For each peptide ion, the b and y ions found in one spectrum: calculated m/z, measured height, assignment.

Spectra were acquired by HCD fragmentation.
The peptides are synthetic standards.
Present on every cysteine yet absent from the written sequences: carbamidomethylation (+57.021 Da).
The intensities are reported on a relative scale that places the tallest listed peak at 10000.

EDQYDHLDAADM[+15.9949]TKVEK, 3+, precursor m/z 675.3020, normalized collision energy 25
  mz[147.113] = 3333 <y1>
  mz[245.077] = 1666 <b2>
  mz[373.135] = 1666 <b3>
  mz[376.205] = 3333 <y6^2+>
  mz[504.755] = 6665 <y9^2+>
  mz[604.366] = 1666 <y5>
  mz[687.340] = 5000 <y12^2+>
  mz[744.854] = 5000 <y13^2+>
  mz[826.385] = 10000 <y14^2+>
  mz[866.429] = 3333 <y7>
  mz[890.415] = 6665 <y15^2+>
  mz[939.397] = 5000 <b16^2+>
  mz[947.928] = 1666 <y16^2+>
  mz[1016.396] = 3333 <b8>

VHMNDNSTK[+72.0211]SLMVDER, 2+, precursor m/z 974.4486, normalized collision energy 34
  mz[175.119] = 2288 <y1>
  mz[237.135] = 10000 <b2>
  mz[304.162] = 6704 <y2>
  mz[368.175] = 3499 <b3>
  mz[649.297] = 1471 <y5>
  mz[849.413] = 2776 <y7>
  mz[924.914] = 1400 <y15^2+>
  mz[1049.530] = 1273 <y8>
  mz[1150.577] = 1854 <y9>
  mz[1237.609] = 1553 <y10>
  mz[1351.652] = 2164 <y11>
  mz[1466.679] = 1237 <y12>
  mz[1580.722] = 2896 <y13>
  mz[1711.763] = 4419 <y14>

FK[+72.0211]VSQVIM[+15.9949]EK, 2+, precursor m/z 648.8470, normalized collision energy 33
  mz[147.113] = 941 <y1>
  mz[276.155] = 759 <y2>
  mz[348.192] = 10000 <b2>
  mz[423.191] = 3369 <y3>
  mz[437.755] = 154 <b7^2+>
  mz[447.260] = 1996 <b3>
  mz[536.275] = 2339 <y4>
  mz[575.313] = 130 <y9^2+>
  mz[635.343] = 1530 <y5>
  mz[662.351] = 190 <b5>
  mz[761.419] = 346 <b6>
  mz[763.402] = 779 <y6>
  mz[850.434] = 6685 <y7>
  mz[874.503] = 145 <b7>
  mz[949.502] = 8081 <y8>
  mz[1149.618] = 547 <y9>